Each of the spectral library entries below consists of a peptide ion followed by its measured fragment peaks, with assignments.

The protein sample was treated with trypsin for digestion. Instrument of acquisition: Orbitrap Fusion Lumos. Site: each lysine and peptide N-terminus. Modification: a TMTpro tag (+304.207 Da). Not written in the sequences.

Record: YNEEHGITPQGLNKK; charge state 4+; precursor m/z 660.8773
	picco 110.07: 34.3 imm. H
	picco 221.10: 8.8
	picco 226.82: 100.0
	picco 226.83: 18.1
	picco 230.17: 11.3
	picco 243.39: 9.2
	picco 305.22: 15.6 cleaved tag
	picco 323.23: 8.5
	picco 388.29: 10.7
	picco 406.26: 18.5
	picco 451.32: 40.0 y1
	picco 475.24: 13.7
	picco 477.33: 10.1
	picco 489.24: 77.0 b5^2+
	picco 513.64: 10.5
	picco 513.98: 11.9
	picco 517.75: 91.7 b6^2+
	picco 560.29: 20.7
	picco 564.40: 12.0
	picco 583.89: 9.2
	picco 584.39: 10.7 y5^2+
	picco 584.89: 11.0 y5^2+ isotope
	picco 590.34: 16.3
	picco 604.40: 14.6
	picco 615.81: 20.4 b8-18^2+
	picco 624.81: 13.0 b8^2+
	picco 643.41: 22.0
	picco 696.95: 64.7 y7^2+
	picco 711.36: 21.9 b3
	picco 747.47: 22.0 y8^2+
	picco 829.12: 13.5
	picco 829.80: 22.2
	picco 840.41: 45.1 b4
	picco 866.13: 8.6
	picco 913.51: 9.6
	picco 977.48: 12.5
	picco 1162.63: 9.9
	picco 1165.63: 14.7
	picco 1237.77: 12.5
	picco 1238.77: 13.9
Chance of being right: 99%

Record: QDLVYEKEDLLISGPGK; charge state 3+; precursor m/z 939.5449
	picco 226.82: 18.0
	picco 230.17: 20.8
	picco 305.21: 14.3 cleaved tag
	picco 369.21: 9.8
	picco 417.22: 10.8
	picco 433.27: 13.5 b1
	picco 451.32: 35.5 y1
	picco 509.26: 31.9
	picco 518.27: 21.8
	picco 548.30: 35.1 b2
	picco 553.79: 19.8
	picco 580.36: 14.2
	picco 605.39: 40.3 y3
	picco 661.38: 17.9 b3
	picco 662.42: 53.5 y4
	picco 690.85: 21.2
	picco 693.45: 13.2
	picco 749.45: 81.7 y5
	picco 756.37: 12.0
	picco 760.45: 29.0 b4
	picco 851.44: 19.0
	picco 862.53: 32.3 y6
	picco 864.97: 59.7 b9^2+
	picco 921.53: 100.0
	picco 922.01: 35.6
	picco 952.49: 19.9
	picco 978.05: 44.4 b11^2+
	picco 992.58: 17.9
	picco 1029.59: 10.0
	picco 1034.60: 22.4 b12^2+
	picco 1052.55: 13.5 b6
	picco 1053.54: 16.7
	picco 1088.70: 16.1 y8
	picco 1106.56: 9.5
	picco 1124.57: 16.1
	picco 1252.63: 9.9
	picco 1289.74: 33.7
	picco 1328.75: 16.5
	picco 1331.75: 59.3
	picco 1380.69: 10.4
Chance of being right: 99%

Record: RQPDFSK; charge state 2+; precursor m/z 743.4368
	picco 175.12: 5.0
	picco 226.82: 49.9
	picco 226.83: 14.1
	picco 230.17: 3.4
	picco 243.38: 3.1
	picco 299.06: 4.1
	picco 305.21: 3.7 cleaved tag
	picco 419.30: 4.4
	picco 444.29: 4.2
	picco 461.32: 8.4 b1
	picco 538.35: 4.6 y2
	picco 561.38: 3.7 a2
	picco 572.35: 3.3 b2-17
	picco 589.37: 5.0 b2
	picco 681.58: 3.9
	picco 685.42: 8.5 y3
	picco 686.42: 2.9 b3
	picco 734.43: 4.0 p-18^2+
	picco 734.93: 39.6 p-17^2+
	picco 745.31: 4.8
	picco 784.43: 3.9 b4-17
	picco 801.45: 43.7 b4
	picco 897.50: 8.7 y5
	picco 1008.54: 3.2 y6-17
	picco 1053.57: 11.8
	picco 1178.48: 3.4
	picco 1256.71: 11.1
	picco 1308.71: 5.8
	picco 1309.72: 6.4
	picco 1313.73: 18.7
	picco 1324.74: 45.0
	picco 1326.73: 41.0
	picco 1330.75: 100.0
	picco 1359.75: 5.9
	picco 1426.82: 3.3
Chance of being right: 99%

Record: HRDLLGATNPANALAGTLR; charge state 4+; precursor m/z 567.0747
	picco 158.09: 1.9 y1-17
	picco 175.12: 4.5 y1
	picco 226.82: 6.4
	picco 271.18: 2.2 y2-17
	picco 278.18: 1.9
	picco 283.14: 5.7 int. NPA
	picco 299.17: 1.7 int. NAL
	picco 312.15: 1.4
	picco 334.72: 2.2
	picco 357.20: 2.5 b3^2+
	picco 384.23: 3.7
	picco 407.23: 2.0
	picco 416.26: 1.7
	picco 422.24: 3.9
	picco 446.27: 12.9 y4
	picco 451.32: 2.3
	picco 470.29: 3.4 b5^2+
	picco 498.80: 6.9 b6^2+
	picco 508.34: 5.5
	picco 517.31: 28.1 y5
	picco 534.32: 12.0 b7^2+
	picco 575.84: 15.1 b8-18^2+
	picco 584.84: 16.4 b8^2+
	picco 608.36: 4.9
	picco 619.85: 5.6
	picco 627.87: 6.8
	picco 630.39: 13.2 y6
	picco 632.86: 6.9 b9-18^2+
	picco 633.35: 7.2 b9-17^2+
	picco 641.86: 100.0 b9^2+
	picco 701.43: 8.3 y7
	picco 725.91: 6.7 b11^2+
	picco 782.93: 5.5 b12^2+
	picco 798.44: 2.6 y8-17
	picco 815.47: 27.2 y8
	picco 818.45: 2.7 b13^2+
	picco 886.51: 1.6 y9
	picco 1123.58: 2.6
	picco 1127.60: 2.1
	picco 1128.60: 2.3
Chance of being right: 99%

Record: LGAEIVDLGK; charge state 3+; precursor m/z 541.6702
	picco 185.16: 1.3 int. IV-28
	picco 201.12: 4.8 int. DL-28
	picco 213.16: 1.2 int. IV
	picco 215.10: 2.5 int. VD
	picco 226.83: 4.7
	picco 229.12: 1.4 int. DL
	picco 230.17: 3.1
	picco 273.68: 1.0
	picco 305.21: 2.8 cleaved tag
	picco 311.22: 1.1 y3^2+
	picco 328.19: 3.8 int. IVD
	picco 338.20: 3.4
	picco 371.74: 1.1
	picco 388.29: 1.2
	picco 390.30: 1.4 a1
	picco 394.74: 2.1
	picco 418.30: 6.2 b1
	picco 451.32: 12.7 y1
	picco 475.32: 7.3 b2
	picco 507.34: 3.3
	picco 508.34: 67.7 y2
	picco 518.36: 1.7 a3
	picco 546.36: 16.8 b3
	picco 621.42: 14.2 y3
	picco 647.40: 6.7 a4
	picco 674.40: 4.4
	picco 675.40: 100.0 b4
	picco 718.44: 2.0 y4-18
	picco 736.45: 20.4 y4
	picco 760.49: 4.7 a5
	picco 770.47: 1.3 b5-18
	picco 787.48: 1.2
	picco 788.48: 36.0 b5
	picco 835.52: 2.6 y5
	picco 887.55: 2.2 b6
	picco 1002.58: 15.6 b7
Chance of being right: 99%